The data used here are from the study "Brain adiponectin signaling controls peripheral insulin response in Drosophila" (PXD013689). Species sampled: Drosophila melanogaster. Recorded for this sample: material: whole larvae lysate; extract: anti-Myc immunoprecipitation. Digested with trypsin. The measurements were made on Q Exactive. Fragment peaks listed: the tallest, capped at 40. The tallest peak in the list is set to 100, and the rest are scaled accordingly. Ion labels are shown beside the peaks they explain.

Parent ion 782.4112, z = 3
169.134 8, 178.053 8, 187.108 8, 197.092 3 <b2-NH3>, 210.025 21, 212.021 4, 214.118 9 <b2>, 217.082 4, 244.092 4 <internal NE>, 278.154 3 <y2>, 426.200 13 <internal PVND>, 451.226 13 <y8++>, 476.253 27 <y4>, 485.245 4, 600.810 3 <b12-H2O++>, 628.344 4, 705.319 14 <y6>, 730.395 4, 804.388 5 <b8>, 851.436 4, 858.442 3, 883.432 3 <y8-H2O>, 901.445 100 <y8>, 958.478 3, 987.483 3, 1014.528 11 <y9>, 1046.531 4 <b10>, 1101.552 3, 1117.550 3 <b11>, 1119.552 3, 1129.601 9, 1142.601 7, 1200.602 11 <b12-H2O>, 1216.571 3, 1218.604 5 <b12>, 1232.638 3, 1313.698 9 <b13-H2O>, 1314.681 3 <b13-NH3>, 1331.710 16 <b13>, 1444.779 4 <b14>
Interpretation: VNEGAPVHLEATLIPVNDPTMK
Confidence in the match: 90%
PTMs: none; Elemental formula: C103H169N27O33S; Monoisotopic mass: 2344.2097 Da; Explained intensity: 71%; Bonds covered: 10 of 21; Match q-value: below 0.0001; From protein: Titin (sls, Q9I7U4); Protein positions: 1969-1990; Protein's organism: Drosophila melanogaster; Measured neutral mass: 2344.212 Da; Order taken from the database: V1-N2, E3-H8, L9-E10, P15-V16, N17-D18, P19-T20, M21-K22